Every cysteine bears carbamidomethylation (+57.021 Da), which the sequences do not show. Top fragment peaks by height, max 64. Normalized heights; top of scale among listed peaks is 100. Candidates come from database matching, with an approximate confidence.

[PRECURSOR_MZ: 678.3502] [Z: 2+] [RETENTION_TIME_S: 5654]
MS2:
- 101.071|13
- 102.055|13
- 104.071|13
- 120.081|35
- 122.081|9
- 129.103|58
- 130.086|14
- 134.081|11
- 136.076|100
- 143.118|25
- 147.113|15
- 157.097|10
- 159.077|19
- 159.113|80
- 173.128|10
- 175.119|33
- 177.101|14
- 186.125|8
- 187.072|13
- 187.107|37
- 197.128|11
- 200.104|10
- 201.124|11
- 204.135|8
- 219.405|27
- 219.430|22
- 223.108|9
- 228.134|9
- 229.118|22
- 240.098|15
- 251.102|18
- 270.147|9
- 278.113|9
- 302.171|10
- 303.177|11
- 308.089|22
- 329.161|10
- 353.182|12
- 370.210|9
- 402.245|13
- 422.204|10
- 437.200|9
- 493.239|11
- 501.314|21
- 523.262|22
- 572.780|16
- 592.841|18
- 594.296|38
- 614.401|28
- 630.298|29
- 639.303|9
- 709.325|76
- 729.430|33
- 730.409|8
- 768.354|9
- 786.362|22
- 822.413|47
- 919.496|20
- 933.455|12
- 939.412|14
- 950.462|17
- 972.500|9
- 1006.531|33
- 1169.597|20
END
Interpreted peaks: 175.119 y1 +R; 303.177 y2 +Q; 402.245 y3 +V; 501.314 y4 +V; 614.401 y5 +I; 729.430 y6 +D; 919.496 y7 +W(kyn); 1006.531 y8 +S; 1169.597 y9 +Y; 187.107 b2 +SV; 437.200 b4 +YS; 159.113 a2; 101.071 imm. Q; 136.076 imm. Y
Rank 1: SVYSW(kyn)DIVVQR [90%]
Mods: oxidation to kynurenine on W5; Share of listed intensity explained: 34%; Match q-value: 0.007; Protein: Eukaryotic translation initiation factor 3 subunit D (EIF3D, O15371); Location: 261-271; Protein's organism: Homo sapiens; Neutral mass: 1354.686 Da

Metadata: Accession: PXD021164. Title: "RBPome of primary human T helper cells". The biological source of the sample is Homo sapiens. UV crosslinking, oligo-dT capture, RNase A elution, acetone precipitation, urea denaturation, reduction/alkylation, Lys-C/trypsin digestion, C18 StageTip; EASY-nLC 1000, 50 cm C18 column, 100-min gradient, Q Exactive HF-X, DDA top 12 HCD, positive mode. Experimental condition: material: CD4+ T helper cells (TH0 culture); treatment: UV crosslinking; extract: oligo-dT RNA interactome capture eluate, RNase treated. Proteins were proteolysed with trypsin. The fragments were produced by HCD.